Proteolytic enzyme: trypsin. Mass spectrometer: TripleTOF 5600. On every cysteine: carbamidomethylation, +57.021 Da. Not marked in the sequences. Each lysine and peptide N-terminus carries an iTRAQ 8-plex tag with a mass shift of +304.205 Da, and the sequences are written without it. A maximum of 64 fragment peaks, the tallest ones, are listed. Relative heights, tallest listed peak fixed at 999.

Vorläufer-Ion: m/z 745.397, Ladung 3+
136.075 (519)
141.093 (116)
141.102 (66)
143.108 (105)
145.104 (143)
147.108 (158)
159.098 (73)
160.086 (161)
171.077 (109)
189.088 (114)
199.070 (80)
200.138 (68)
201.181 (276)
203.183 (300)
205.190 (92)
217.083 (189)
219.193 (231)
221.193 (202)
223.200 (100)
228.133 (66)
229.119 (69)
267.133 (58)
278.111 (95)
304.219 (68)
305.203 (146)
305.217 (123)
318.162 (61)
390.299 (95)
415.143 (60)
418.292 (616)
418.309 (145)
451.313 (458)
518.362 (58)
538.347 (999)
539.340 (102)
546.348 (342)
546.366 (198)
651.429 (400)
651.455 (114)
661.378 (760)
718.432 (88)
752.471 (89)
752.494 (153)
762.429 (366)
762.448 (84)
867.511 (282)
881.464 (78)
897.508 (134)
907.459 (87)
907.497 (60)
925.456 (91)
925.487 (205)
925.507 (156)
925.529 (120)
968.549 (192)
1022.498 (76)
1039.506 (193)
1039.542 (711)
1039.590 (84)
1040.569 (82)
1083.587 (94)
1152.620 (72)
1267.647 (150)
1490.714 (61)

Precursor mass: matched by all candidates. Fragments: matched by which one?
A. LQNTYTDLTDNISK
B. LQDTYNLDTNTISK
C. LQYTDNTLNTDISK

Result: B, LQDTYNLDTNTISK.

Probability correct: 90%
Interpreted peaks:
y1	451.313
y2	538.347
y3	651.429
y4	752.471
b1	418.292
b2	546.348
b3	661.378
b4	762.429
b5	925.487
b6	1039.542
b7	1152.620
b8	1267.647
b5-H2O	907.497
b6-NH3	1022.498
a1	390.299
a2	518.362
int(DT-H2O)	199.070
int(NL-CO)	200.138
int(DT)	217.083
int(NL)	228.133
int(LD)	229.119
int(YN)	278.111
imm. Y	136.075